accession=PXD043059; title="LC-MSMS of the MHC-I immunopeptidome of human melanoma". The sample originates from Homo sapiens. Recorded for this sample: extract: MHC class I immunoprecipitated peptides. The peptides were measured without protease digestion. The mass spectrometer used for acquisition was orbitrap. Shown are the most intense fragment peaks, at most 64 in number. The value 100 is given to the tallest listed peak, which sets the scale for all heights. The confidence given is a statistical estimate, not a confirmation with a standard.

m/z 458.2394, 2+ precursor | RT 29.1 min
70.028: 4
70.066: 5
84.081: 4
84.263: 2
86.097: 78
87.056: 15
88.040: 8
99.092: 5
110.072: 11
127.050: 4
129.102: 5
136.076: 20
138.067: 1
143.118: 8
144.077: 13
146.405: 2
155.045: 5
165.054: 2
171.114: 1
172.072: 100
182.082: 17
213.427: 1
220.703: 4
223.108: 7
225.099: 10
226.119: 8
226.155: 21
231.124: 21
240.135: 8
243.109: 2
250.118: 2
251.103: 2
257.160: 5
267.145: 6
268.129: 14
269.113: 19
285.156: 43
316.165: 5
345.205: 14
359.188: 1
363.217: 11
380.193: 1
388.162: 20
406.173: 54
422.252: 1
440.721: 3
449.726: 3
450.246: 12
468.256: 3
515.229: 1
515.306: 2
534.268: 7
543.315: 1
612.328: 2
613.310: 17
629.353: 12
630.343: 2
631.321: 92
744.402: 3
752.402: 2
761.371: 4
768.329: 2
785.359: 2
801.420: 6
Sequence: NGLPKHSY
Conf.: 99%
Formula: C41H62N12O12 | Calculated mass: 914.4610 Da | Bonds covered: 7 of 7 | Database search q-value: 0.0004 | Protein: Sarcoplasmic/endoplasmic reticulum calcium ATPase regulator ARLN (ARLN, Q8WVX3) | Protein positions: 37-44 | Observed mass: 914.464 Da
Ion assignments: 70.066 = imm. P; 84.081 = imm. K-17; 86.097 = imm. L/I; 87.056 = a1; 110.072 = imm. H; 136.076 = imm. Y; 143.118 = internal-GL-28; 144.077 = a2; 155.045 = b2-17; 171.114 = internal-GL; 172.072 = b2; 182.082 = y1; 225.099 = internal-HS; 226.155 = internal-PK; 251.103 = y2-18; 257.160 = a3; 267.145 = b3-18; 268.129 = b3-17; 269.113 = y2; 285.156 = b3; 316.165 = y5^2; 359.188 = b7-17^2; 363.217 = internal-PKH; 388.162 = y3-18; 406.173 = y3; 449.726 = prec-17^2; 450.246 = internal-PKHS; 534.268 = y4; 613.310 = y5-18; 629.353 = b6-18; 630.343 = b6-17; 631.321 = y5; 744.402 = y6; 801.420 = y7